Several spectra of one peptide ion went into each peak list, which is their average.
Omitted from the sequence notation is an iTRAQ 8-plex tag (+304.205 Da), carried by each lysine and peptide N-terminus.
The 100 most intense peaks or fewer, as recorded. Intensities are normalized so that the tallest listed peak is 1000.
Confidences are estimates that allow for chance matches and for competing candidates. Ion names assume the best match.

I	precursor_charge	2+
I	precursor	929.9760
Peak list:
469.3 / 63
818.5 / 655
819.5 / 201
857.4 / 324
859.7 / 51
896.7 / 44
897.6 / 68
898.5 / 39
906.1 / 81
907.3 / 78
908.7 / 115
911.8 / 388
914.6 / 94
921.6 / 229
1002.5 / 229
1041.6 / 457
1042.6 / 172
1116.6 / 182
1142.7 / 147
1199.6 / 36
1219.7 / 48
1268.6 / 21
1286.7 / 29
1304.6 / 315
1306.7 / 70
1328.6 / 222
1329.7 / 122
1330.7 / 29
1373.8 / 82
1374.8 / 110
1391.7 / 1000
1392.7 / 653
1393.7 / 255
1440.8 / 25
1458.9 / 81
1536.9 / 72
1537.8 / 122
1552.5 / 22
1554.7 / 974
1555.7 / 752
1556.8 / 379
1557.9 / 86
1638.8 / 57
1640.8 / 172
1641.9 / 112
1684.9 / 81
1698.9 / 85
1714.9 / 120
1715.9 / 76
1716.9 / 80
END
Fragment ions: 818.5 [y7+]; 1002.5 [y9+]; 1116.6 [y10+]; 1304.6 [y12+]; 1391.7 [y13+]; 857.4 [b5+]; 1041.6 [b7+]; 1142.7 [b8+]; 1328.6 [b10+]; 1684.9 [b13+]; 1286.7 [y12-H2O+]; 1373.8 [y13-H2O+]; 1440.8 [b11-NH3+]; 819.5 [y7+ isotope]; 1042.6 [b7+ isotope]; 1329.7 [b10+ isotope]; 1392.7 [y13+ isotope]
Possible identities:
1) YSSTNAITGEEVQR	0.99
Modified residues: only the fixed ones
Calculated monoisotopic mass: 1857.9375 Da
Explained intensity: 49%
Bond coverage: 8 of 13
Order not shown by the fragments: S3-T4, A6-I7, G9-E10, E11-Q13

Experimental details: Sample species: Arabidopsis thaliana. Precursor fragmentation: CID. MS2 resolution: low (0.5 m/z tolerance).